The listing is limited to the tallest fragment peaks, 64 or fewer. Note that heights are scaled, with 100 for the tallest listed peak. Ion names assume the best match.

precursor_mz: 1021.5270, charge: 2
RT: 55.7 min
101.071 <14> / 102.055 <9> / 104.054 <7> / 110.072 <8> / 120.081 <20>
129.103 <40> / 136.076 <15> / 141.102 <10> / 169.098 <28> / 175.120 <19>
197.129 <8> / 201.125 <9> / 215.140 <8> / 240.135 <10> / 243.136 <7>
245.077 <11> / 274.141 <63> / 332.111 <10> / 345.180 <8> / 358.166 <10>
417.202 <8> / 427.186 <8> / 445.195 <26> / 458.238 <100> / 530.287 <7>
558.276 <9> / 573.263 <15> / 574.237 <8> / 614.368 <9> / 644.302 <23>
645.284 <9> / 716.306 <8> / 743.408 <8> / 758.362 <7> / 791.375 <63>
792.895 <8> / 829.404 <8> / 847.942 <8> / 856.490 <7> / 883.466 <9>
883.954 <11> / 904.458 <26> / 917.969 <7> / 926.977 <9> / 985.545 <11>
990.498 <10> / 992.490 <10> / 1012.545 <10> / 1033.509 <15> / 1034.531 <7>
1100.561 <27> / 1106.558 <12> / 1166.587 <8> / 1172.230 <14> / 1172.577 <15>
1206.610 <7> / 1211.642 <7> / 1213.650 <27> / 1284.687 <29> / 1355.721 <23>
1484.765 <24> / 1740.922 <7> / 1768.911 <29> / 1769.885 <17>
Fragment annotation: Imm-E at 102.055; b(2) at 201.125; int. APA at 240.135; y(3) at 274.141; int. SDE at 332.111; y(4) at 345.180; int. DEI at 358.166; a(4) at 417.202; b(4)-H2O at 427.186; b(4) at 445.195; a(5) at 530.287; b(5) at 558.276; y(6) at 614.368; y(7) at 743.408; b(7) at 758.362; b(14)^2 at 792.895; b(8) at 829.404; y(8) at 856.490; y(9) at 985.545; y(10) at 1100.561; y(11) at 1213.650; y(12) at 1284.687; y(13) at 1355.721; y(14) at 1484.765; a(16) at 1740.922; b(16) at 1768.911
Hits:
- LSDEIEAALDELERLAPAS | 99%
Calculated mass: 2041.0215 Da; Precursor error: +8.8 ppm; Explained intensity: 39%; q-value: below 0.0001; Protein match: Uncharacterized protein (DVU_2223, Q729X4); Species: Nitratidesulfovibrio vulgaris; Residues whose order the peaks leave open: L1-S2, D3-E4, P17-S19

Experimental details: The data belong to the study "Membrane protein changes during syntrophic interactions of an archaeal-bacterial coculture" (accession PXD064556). Organisms in this study: Nitratidesulfovibrio vulgaris str. Hildenborough and Methanococcus maripaludis S2. Conditions of this sample: material: whole cells; medium: CCMA medium, anaerobic, 37 °C; time: stationary phase. Protein cleavage by trypsin. The peptide ions were fragmented by HCD; the mass spectrometer was Orbitrap Exploris 480.